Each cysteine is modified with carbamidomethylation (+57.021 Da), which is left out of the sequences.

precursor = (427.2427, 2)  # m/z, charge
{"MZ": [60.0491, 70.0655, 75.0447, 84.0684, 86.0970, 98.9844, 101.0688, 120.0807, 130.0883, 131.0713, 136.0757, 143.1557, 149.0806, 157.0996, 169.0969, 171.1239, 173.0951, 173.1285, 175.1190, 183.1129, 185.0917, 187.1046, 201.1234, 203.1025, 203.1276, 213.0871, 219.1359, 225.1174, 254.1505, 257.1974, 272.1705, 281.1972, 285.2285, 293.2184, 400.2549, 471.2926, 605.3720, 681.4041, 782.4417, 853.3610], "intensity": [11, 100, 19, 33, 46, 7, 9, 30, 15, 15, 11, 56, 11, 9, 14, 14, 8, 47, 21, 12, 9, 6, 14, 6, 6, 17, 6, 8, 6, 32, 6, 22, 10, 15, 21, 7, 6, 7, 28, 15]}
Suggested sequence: APDVAPGVK (confident, 98%)
Mods: none | Calculated mass: 852.4705 Da | Bond coverage: 4 of 8 | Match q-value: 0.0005 | Protein: Uncharacterized protein (LOC112278993, A0A2K1L4N4) | Precursor neutral mass: 852.471 Da
Annotation: 70.07 immonium P, 130.09 y1-NH3, 169.10 b2, 254.15 int. PGV, 400.25 y4, 471.29 y5, 782.44 y8

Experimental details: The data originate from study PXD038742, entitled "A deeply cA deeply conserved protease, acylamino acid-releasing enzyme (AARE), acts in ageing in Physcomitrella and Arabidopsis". Conditions of this sample: organism: Physcomitrella patens. Digestion of the proteins employed trypsin. Data were collected on Q Exactive.